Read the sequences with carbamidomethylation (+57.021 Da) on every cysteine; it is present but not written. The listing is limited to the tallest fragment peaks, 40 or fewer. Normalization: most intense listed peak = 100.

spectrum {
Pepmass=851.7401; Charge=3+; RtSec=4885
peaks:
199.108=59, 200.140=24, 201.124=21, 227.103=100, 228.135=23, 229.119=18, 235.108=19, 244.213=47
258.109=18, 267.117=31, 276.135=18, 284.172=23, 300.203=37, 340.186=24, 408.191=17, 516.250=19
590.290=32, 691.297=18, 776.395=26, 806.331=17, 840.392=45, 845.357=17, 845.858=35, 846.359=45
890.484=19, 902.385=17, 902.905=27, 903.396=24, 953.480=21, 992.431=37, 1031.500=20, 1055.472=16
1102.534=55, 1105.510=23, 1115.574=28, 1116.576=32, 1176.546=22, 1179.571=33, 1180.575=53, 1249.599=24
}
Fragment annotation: 200.140: a(2) | 228.135: b(2) | 284.172: y(2) | 516.250: b(8)(2+) | 691.297: y(5) | 806.331: y(6) | 992.431: y(8) | 1031.500: b(8) | 1102.534: b(9) | 1105.510: y(9) | 1176.546: y(10) | 1249.599: b(10)
Suggested sequence: NIIHFYNEAFQALSVDYEDHK
Conf.: confident, 99%
Modifications: none
Formula: C117H165N29O36
Calculated monoisotopic mass: 2552.1972 Da
Matched intensity: 26%
Protein match: H(+)-transporting two-sector ATPase (EHI_043010, A0A8U0WNY3)
Residues: 535-555
Precursor neutral mass: 2552.198 Da

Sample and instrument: Organism(s): Entamoeba histolytica HM-1:IMSS. Experimental condition: strain: HM-1:IMSS; material: trophozoites; genotype: HA-EhRacM overexpression; treatment: DSP crosslinking; medium: BIS medium; extract: anti-HA co-immunoprecipitation eluate. enzyme=trypsin. The data come from Orbitrap Fusion Lumos.